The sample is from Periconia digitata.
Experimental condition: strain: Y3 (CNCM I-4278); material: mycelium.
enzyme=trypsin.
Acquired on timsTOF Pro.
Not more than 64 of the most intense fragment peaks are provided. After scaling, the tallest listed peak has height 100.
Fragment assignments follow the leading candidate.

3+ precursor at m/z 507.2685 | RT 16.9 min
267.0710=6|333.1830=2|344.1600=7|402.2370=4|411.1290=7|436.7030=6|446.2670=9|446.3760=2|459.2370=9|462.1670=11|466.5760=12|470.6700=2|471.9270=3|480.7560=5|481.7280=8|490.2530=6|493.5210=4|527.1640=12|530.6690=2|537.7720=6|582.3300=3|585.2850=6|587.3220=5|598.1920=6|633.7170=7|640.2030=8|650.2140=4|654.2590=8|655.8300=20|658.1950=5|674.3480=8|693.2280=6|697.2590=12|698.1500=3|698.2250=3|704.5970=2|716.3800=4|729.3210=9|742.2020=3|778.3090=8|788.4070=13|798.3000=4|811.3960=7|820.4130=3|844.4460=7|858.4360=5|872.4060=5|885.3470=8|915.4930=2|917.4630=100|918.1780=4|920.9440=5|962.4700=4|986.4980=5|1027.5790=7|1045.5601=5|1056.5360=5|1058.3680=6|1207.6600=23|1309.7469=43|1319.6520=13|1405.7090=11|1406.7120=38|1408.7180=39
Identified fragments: 333.1830 -> y3 +ASR | 446.2670 -> y4 +I | 820.4130 -> y8 | 917.4630 -> y9 +P | 459.2370 -> y9^2 | 1045.5601 -> y10 +K | 1406.7120 -> y13 +PTY | 537.7720 -> b10^2 | 587.3220 -> y6-17 | 986.4980 -> b9-17 | 1056.5360 -> b10-18 | 585.2850 -> internal PTDSAI
Putative IDs:
* LPTYKPTDSAIASR, 0.90
Monoisotopic mass: 1518.8042 Da
Precursor mass error: -13.5 ppm
Matched intensity: 31%
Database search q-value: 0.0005
Residues the ladder does not order: P2-Y4, T7-A10, A12-R14